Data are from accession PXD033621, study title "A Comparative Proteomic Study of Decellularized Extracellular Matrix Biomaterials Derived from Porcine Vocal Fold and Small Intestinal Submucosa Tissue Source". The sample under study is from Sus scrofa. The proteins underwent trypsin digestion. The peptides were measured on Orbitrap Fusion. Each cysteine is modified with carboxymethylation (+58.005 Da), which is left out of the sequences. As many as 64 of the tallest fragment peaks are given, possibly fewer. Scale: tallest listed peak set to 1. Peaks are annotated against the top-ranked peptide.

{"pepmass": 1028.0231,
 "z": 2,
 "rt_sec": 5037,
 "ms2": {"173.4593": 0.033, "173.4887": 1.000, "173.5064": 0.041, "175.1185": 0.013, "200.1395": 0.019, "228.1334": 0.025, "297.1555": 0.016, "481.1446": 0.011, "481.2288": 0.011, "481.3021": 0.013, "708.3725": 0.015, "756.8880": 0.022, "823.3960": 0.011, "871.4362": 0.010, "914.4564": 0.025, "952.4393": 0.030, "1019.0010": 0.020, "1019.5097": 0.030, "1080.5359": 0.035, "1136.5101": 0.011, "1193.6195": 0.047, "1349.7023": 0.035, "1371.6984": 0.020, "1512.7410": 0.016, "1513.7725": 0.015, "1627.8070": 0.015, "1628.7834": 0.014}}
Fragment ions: y1 +R at 175.12, y6 at 708.37, y7 +D at 823.40, y8 +E at 952.44, y9 +K at 1080.54, y10 +L at 1193.62, y12 +GV at 1349.70, y13 +Y at 1512.74, y13++ at 756.89, y14 +D at 1627.81, y16++ +SL at 914.46, b2 +NL at 228.13, b3-H2O at 297.16, a2 at 200.14, precursor-H2O++ at 1019.00, precursor-NH3++ at 1019.51
Best candidate: NLSLDYGVLKEDEGIAYR (confidence 0.99)
Modifications: none
Precursor mass error: -0.2 ppm
Share of listed intensity explained: 24%
Bond coverage: 10 of 17
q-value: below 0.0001
Protein: Peroxiredoxin-2 (PRDX2, P52552)
Location: 71-88
Observed mass: 2054.032 Da
Residues the ladder does not order: N1-L2, S3-L4, G7-V8, E13-Y17